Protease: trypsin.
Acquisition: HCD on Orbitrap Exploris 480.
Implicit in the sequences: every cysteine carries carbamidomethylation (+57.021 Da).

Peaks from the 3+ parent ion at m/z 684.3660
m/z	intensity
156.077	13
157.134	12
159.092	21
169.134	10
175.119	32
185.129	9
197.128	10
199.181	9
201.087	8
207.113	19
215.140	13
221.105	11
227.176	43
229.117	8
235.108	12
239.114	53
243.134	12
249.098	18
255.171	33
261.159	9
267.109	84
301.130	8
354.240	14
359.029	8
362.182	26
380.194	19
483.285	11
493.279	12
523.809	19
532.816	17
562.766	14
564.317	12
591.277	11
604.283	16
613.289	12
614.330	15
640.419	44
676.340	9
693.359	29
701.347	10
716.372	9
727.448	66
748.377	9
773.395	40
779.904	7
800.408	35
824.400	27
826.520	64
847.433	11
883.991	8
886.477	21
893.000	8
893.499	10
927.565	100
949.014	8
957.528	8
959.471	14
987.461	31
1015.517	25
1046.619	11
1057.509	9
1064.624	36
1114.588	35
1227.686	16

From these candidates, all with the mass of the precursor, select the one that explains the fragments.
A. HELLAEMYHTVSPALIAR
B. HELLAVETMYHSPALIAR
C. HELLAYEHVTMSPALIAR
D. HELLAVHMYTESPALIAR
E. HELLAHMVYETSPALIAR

Candidate A: HELLAEMYHTVSPALIAR. Per candidate, the matched b and y ions number 19 for A, 10 for B, 10 for C, 10 for D and 10 for E.

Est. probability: 99%
Annotated peaks:
- y1, 175.119
- y6, 640.419
- y7, 727.448
- y8, 826.520
- y9, 927.565
- y10, 1064.624
- y10 2+, 532.816
- y11, 1227.686
- y14 2+, 779.904
- y16 2+, 893.000
- b2, 267.109
- b3, 380.194
- b4, 493.279
- b5, 564.317
- b6, 693.359
- b7, 824.400
- b8, 987.461
- b9 2+, 562.766
- b10 2+, 613.289
- y10-H2O, 1046.619
- y10-H2O 2+, 523.809
- y16-H2O 2+, 883.991
- b2-H2O, 249.098
- b3-H2O, 362.182
- b10-H2O 2+, 604.283
- a2, 239.114
- a8, 959.471
- int(LA-CO), 157.134
- int(LA), 185.129
- int(LL-CO), 199.181
- int(AE), 201.087
- int(EL-CO), 215.140
- int(LL), 227.176
- int(EL), 243.134
- int(YH), 301.130
- y16 2+ iso1, 893.499